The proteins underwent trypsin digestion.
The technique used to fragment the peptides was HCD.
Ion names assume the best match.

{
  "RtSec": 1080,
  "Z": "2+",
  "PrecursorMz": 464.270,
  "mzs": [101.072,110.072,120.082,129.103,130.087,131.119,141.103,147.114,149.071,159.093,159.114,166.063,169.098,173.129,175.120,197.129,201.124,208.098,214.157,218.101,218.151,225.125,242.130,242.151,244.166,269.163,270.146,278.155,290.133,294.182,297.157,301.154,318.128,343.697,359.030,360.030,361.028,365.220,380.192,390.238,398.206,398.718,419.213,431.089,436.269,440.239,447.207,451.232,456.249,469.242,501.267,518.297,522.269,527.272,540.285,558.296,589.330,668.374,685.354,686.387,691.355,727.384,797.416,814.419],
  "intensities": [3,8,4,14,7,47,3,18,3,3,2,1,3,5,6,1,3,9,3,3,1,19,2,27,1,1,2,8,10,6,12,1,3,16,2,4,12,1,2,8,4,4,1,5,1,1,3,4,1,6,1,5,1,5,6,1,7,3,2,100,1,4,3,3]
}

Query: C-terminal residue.
K (lysine).

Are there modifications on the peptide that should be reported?
Nope.

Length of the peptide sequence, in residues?
Peptide length = 9 residues.

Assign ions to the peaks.
147.11 y1 +K; 218.15 y2 +A; 390.24 y4 +TA; 518.30 y5 +Q; 589.33 y6 +A; 686.39 y7 +P; 343.70 y7^2; 242.15 b2 +LQ; 129.10 y1-18; 130.09 y1-17; 201.12 y2-17; 501.27 y5-17; 668.37 y7-18; 797.42 y8-17; 398.72 y8-18^2; 225.13 b2-17; 214.16 a2; 141.10 internal-PA-28; 169.10 internal-PA; 297.16 internal-QPA; 301.15 internal-AQT; 398.21 internal-PAQT; 469.24 internal-PAQTA; 540.29 internal-PAQTAA; 101.07 Imm-Q

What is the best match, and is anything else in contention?
LQPAQTAAK
Estimated confidence: very high

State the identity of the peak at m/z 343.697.
What appears at m/z 343.697 is y7^2, namely the last 7 residues (PAQTAAK), charge 2+.

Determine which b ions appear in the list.
b2.

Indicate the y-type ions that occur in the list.
y1, y2, y4, y5, y6 and y7.

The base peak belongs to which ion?
The peak at m/z 686.387 is y7: the last 7 residues (PAQTAAK), charge 1+.